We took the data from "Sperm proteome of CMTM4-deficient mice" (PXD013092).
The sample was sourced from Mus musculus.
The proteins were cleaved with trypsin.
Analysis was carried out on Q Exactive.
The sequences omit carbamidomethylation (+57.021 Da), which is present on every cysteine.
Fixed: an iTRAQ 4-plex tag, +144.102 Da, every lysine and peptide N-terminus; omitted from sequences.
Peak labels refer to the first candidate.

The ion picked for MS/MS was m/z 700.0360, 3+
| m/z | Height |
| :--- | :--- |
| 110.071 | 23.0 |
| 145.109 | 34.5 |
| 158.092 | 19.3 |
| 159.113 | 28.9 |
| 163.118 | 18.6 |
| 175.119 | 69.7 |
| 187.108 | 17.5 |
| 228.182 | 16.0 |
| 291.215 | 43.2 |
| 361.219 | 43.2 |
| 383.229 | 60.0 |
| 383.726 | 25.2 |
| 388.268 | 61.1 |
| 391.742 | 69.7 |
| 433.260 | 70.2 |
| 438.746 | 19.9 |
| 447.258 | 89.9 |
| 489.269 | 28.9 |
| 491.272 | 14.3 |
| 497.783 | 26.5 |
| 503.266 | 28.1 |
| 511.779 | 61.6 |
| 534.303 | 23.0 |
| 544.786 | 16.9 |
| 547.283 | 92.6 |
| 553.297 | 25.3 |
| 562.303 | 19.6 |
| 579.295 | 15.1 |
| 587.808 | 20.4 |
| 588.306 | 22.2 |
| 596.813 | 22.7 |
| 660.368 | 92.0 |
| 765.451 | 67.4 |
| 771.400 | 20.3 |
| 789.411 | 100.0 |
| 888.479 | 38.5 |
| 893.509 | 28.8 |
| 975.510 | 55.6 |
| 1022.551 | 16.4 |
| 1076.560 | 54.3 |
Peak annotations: tag ion at 145.109 | y1-NH3 at 158.092 | int. SV-CO at 159.113 | y1 at 175.119 | int. SV at 187.108 | y3 at 361.219 | b4++ at 383.229 | b5-NH3++ at 438.746 | b5++ at 447.258 | b6-NH3++ at 503.266 | b6++ at 511.779 | y5 at 547.283 | b7-H2O++ at 553.297 | b7++ at 562.303 | b8-H2O++ at 596.813 | y6 at 660.368 | b4 at 765.451 | y7-H2O at 771.400 | y7 at 789.411 | y8 at 888.479 | b5 at 893.509 | y9 at 975.510 | b6 at 1022.551 | y10 at 1076.560
Top candidate: KFSNQETSVEIGESVR - near certain
Mods: only the fixed ones
Molecular formula: C84[13C]6H148N24[15N]2O31
Precursor mass error: -4.0 ppm
Intensity explained: 69%
Bonds covered: 10 of 15
Protein match: Ribose-phosphate pyrophosphokinase 2 (Prps2, Q9CS42)
Species: Mus musculus
Measured neutral mass: 2097.086 Da
Residues the ladder does not order: K1-N4, G12-E13, S14-V15